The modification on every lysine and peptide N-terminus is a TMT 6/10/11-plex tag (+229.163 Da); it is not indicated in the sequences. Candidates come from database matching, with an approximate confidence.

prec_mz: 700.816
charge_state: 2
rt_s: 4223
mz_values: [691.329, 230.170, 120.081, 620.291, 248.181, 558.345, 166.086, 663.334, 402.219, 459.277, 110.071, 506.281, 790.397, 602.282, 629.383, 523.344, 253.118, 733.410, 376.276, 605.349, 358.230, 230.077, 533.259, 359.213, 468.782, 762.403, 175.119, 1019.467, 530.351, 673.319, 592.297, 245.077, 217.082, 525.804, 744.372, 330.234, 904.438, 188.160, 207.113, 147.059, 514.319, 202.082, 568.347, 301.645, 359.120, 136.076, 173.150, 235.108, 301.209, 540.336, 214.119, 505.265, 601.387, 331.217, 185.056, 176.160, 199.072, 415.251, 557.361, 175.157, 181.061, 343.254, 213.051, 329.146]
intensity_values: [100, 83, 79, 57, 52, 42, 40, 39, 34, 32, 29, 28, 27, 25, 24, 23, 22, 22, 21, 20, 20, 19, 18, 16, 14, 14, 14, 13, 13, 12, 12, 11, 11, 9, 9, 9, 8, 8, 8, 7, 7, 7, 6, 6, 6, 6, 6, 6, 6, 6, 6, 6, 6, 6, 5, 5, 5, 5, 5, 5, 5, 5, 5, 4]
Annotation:
| m/z | ion |
|---|---|
| 166.086 | y1 +F |
| 253.118 | y2 +S |
| 402.219 | b2 +GD |
| 533.259 | b3 +M |
| 620.291 | b4 +S |
| 691.329 | b5 +A |
| 790.397 | b6 +V |
| 904.438 | b7 +N |
| 1019.467 | b8 +D |
| 235.108 | y2-18 |
| 602.282 | b4-18 |
| 673.319 | b5-18 |
| 505.265 | a3 |
| 592.297 | a4 |
| 663.334 | a5 |
| 762.403 | a6 |
| 329.146 | internal VND |
| 359.120 | internal NDE |
| 120.081 | imm. F |
| 230.170 | whole tag |
Putative peptide: GDMSAVNDESF (confidence 0.99)
Intensity explained: 51%
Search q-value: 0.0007
Protein: RING1 and YY1-binding protein (RYBP, Q8N488)
Residues: 218-228
Protein's organism: Homo sapiens

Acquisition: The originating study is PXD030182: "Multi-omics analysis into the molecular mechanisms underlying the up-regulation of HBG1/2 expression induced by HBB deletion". The biological source of the sample is Homo sapiens. Sample conditions: strain: HUDEP2; material: cells; mixed conditions: wild type and HBB knockout. Proteolysis: trypsin. How were the spectra acquired? On LTQ Orbitrap, using HCD.